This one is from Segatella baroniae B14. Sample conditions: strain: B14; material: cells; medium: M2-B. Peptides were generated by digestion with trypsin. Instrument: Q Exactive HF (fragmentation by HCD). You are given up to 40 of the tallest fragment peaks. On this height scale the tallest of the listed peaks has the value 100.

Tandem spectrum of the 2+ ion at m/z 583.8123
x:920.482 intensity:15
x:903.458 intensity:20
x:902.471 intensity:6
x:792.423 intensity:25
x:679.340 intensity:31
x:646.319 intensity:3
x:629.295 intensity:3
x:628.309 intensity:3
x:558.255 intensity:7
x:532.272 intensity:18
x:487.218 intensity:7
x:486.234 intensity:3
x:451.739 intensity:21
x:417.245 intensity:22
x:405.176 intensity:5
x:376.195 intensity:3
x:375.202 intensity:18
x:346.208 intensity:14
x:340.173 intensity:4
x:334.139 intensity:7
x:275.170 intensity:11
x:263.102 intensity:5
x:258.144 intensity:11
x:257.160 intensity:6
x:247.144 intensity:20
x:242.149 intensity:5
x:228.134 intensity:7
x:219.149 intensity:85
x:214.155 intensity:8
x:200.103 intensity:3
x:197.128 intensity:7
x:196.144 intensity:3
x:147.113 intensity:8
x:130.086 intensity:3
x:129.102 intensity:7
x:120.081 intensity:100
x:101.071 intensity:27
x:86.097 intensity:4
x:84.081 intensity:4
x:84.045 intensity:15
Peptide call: FVQLFDAAQK (prob. 99%)
Calculated mass: 1165.6132 Da
Mass error: -2.7 ppm
Matched intensity: 93%
Organism: Segatella baroniae
Explained peaks:
imm F 120.081
a2 219.149
y6 679.340
imm Q 101.071
y7 792.423
y4 417.245
y8-18(2+) 451.739
b2 247.144
y8-17 903.458
y5 532.272
b3 375.202
y8 920.482
imm Q-17 84.045
y3 346.208
y2 275.170
y2-17 258.144
internal-QL-28 214.155
y1 147.113
internal-VQ 228.134
y1-18 129.102
internal-FDA 334.139
y2-18 257.160
y8-18 902.471
internal-FD 263.102
internal-QL 242.149
internal-FDAA 405.176
imm K-17 84.081
imm L/I 86.097
y6(2+) 340.173
y1-17 130.086
internal-AQ 200.103